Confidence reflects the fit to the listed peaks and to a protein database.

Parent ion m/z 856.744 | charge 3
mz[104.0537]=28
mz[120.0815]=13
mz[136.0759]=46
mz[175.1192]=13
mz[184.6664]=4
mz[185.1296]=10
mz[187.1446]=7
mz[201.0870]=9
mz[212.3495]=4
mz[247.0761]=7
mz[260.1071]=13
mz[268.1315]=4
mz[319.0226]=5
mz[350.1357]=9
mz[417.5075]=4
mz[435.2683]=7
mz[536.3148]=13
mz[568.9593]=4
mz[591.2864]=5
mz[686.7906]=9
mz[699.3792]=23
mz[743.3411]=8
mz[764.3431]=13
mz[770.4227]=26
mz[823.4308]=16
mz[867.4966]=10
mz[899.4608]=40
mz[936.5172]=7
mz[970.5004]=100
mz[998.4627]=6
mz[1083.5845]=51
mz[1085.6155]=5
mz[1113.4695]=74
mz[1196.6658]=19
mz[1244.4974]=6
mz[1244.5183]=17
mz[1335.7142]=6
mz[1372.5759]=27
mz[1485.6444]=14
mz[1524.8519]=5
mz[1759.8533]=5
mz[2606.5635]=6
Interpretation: MVHN[Ammonia-loss]GIEYADMQLIAEAYTFLR (65%)
Observed mass: 2567.210 Da
Peak annotations: 970.5004 y8+, 1113.4695 b10+, 1083.5845 y9+, 136.0759 imm(Y), 899.4608 y7+, 104.0537 imm(M), 1372.5759 b12+, 770.4227 y6+, 699.3792 y5+, 1196.6658 y10+, 1485.6444 b13+, 120.0815 imm(F), 175.1192 y1+, 536.3148 y4+, 260.1071 int MQ, 764.3431 b7+, 185.1296 int IA, 201.0870 int AE, 350.1357 int YAD, 686.7906 b12++, 743.3411 b13++, 435.2683 y3+, 247.0761 int DM, 1244.4974 b11+, 268.1315 int N[Ammonia-loss]GI

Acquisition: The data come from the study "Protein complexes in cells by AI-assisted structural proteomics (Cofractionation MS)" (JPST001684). The sample was prepared from Bacillus subtilis subsp. subtilis str. 168. Sample conditions: strain: 168. The protease used was trypsin. Instrument: Q Exactive.